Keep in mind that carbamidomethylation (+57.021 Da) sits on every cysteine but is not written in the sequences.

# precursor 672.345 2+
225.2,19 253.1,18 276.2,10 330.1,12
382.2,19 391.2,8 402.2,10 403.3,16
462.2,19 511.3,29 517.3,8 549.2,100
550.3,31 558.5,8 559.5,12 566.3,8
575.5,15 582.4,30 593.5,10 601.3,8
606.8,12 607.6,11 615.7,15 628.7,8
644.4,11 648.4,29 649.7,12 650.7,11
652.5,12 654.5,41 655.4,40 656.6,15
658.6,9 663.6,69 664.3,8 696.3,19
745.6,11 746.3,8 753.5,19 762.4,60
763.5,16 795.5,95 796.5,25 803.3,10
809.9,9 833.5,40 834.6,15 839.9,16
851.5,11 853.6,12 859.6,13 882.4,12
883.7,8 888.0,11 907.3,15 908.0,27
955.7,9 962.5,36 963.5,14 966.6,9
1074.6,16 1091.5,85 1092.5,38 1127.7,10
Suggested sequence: [Delta:H(2)C(2)]-ILEEANVSADTR
Conf.: leaning, 75%
Not ruled out: none close
Fragment matches: 225.2 -> a2, 253.1 -> b2, 276.2 -> y2, 382.2 -> b3, 391.2 -> y3, 462.2 -> y4, 511.3 -> b4, 549.2 -> y5, 550.3 -> y5 isotope, 582.4 -> b5, 648.4 -> y6, 663.6 -> p-18^2, 696.3 -> b6, 762.4 -> y7, 763.5 -> y7 isotope, 795.5 -> b7, 796.5 -> b7 isotope, 833.5 -> y8, 834.6 -> y8 isotope, 882.4 -> b8, 962.5 -> y9, 963.5 -> y9 isotope, 1091.5 -> y10, 1092.5 -> y10 isotope

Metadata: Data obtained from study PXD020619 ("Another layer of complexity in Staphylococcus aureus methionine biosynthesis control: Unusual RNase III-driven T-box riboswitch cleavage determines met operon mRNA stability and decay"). The sample is from Staphylococcus aureus subsp. aureus str. Newman. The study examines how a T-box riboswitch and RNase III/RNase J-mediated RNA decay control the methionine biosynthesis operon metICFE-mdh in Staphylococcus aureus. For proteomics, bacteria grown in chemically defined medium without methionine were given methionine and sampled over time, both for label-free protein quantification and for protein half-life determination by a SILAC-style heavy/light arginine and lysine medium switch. Digestion of the proteins employed trypsin. Fragmentation type: CID. Fragment tolerance: 0.5 m/z.